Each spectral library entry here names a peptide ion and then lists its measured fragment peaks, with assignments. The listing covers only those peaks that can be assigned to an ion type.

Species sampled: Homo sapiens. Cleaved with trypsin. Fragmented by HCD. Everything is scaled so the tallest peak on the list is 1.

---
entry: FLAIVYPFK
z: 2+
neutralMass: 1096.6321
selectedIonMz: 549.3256
x: [120.081, 129.104, 130.087, 136.077, 147.114, 157.135, 185.130, 213.160, 217.135, 233.166, 245.130, 261.161, 284.197, 294.184, 332.199, 373.226, 391.235, 536.288, 554.299, 653.368, 766.450, 837.488, 950.578]
ab: [0.943, 0.027, 0.015, 0.044, 0.084, 0.047, 0.116, 0.018, 0.085, 1.000, 0.119, 0.511, 0.186, 0.126, 0.205, 0.028, 0.926, 0.028, 0.300, 0.273, 0.191, 0.761, 0.042]
ann: ["immonium F", "y1-H2O", "y1-NH3", "immonium Y", "y1", "int(LA-CO)", "int(LA)", "int(IV)", "int(PF-CO)", "a2", "int(PF)", "b2", "int(AIV)", "y2", "b3", "y3-H2O", "y3", "y4-H2O", "y4", "y5", "y6", "y7", "y8"]
Probability: 0.99

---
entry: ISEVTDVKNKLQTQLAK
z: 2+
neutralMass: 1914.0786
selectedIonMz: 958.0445
x: [101.071, 102.056, 129.102, 130.086, 147.113, 183.113, 201.123, 217.082, 218.150, 230.114, 242.151, 312.155, 330.164, 331.233, 401.240, 429.237, 445.190, 459.296, 512.274, 560.344, 586.355, 627.295, 645.313, 688.400, 693.408, 743.928, 793.464, 801.486, 857.990, 876.494, 884.995, 901.493, 929.580, 949.044, 949.538, 1025.609, 1043.617, 1171.711, 1270.787, 1355.732, 1385.804, 1486.842, 1584.851]
ab: [0.400, 0.132, 0.868, 0.126, 0.299, 0.364, 0.413, 0.147, 0.301, 0.156, 0.095, 0.968, 0.759, 0.528, 0.280, 0.425, 0.093, 0.108, 0.087, 0.550, 0.312, 0.132, 0.371, 0.413, 0.107, 0.481, 0.411, 0.270, 0.348, 0.129, 0.112, 0.228, 0.103, 0.362, 1.000, 0.114, 0.516, 0.782, 0.460, 0.102, 0.301, 0.328, 0.145]
ann: ["immonium Q", "immonium E", "y1-H2O", "y1-NH3", "y1", "b2-H2O", "b2", "int(SE)", "y2", "int(QT)", "int(LQ)", "b3-H2O", "b3", "y3", "a4", "b4", "int(EVTD)", "y4", "b5-H2O", "y5", "y10++", "b6-H2O", "b6", "y6", "y12++", "y13++", "y14++", "y7", "y15++", "b16-NH3++", "b16++", "y16++", "y8", "prec-H2O++", "prec-NH3++", "y9-H2O", "y9", "y10", "y11", "b12", "y12", "y13", "b14"]
Probability: 0.99

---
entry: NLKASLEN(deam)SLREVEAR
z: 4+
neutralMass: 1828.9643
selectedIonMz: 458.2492
x: [102.055, 158.093, 175.119, 200.140, 228.134, 246.156, 339.202, 375.200, 409.255, 410.243, 436.751, 474.264, 480.266, 514.299, 537.780, 593.295, 602.300, 702.362, 737.875]
ab: [0.704, 0.059, 0.316, 0.427, 0.153, 0.732, 0.138, 0.071, 0.054, 0.135, 0.133, 0.118, 0.878, 0.154, 1.000, 0.359, 0.445, 0.170, 0.264]
ann: ["immonium E", "y1-NH3", "y1", "a2", "b2", "y2", "b3-NH3", "y3", "b4-H2O", "b4-NH3", "y7++", "y4", "y8++", "b5", "y9++", "y10-H2O++", "y10++", "y12++", "y13++"]
Probability: 0.99

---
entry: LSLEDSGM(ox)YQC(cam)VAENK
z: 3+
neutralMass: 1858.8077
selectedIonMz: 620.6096
x: [201.123, 203.065, 261.156, 461.236, 560.306, 702.331, 720.337, 831.349, 848.402, 849.369, 1011.456, 1012.434]
ab: [0.219, 0.088, 0.455, 0.870, 0.188, 0.196, 1.000, 0.369, 0.182, 0.523, 0.515, 0.149]
ann: ["b2", "int(DS)", "y2", "y4", "y5", "b7", "y6", "b8-H2O", "y7", "b8", "y8", "b9"]
Probability: 0.99

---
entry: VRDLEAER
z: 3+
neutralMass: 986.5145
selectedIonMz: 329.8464
x: [175.119, 183.077, 186.106, 201.088, 239.151, 256.178, 286.152, 304.162, 371.205, 375.199, 435.727, 456.292, 484.289, 486.231, 504.241, 613.333]
ab: [0.502, 0.032, 0.069, 0.047, 0.157, 0.053, 0.069, 0.319, 1.000, 0.856, 0.069, 0.212, 0.519, 0.362, 0.074, 0.221]
ann: ["y1", "int(EA-H2O)", "b3++", "int(EA)", "b2-NH3", "b2", "y2-H2O", "y2", "b3", "y3", "y7-H2O++", "a4", "b4", "y4-H2O", "y4", "b5"]
Probability: 0.99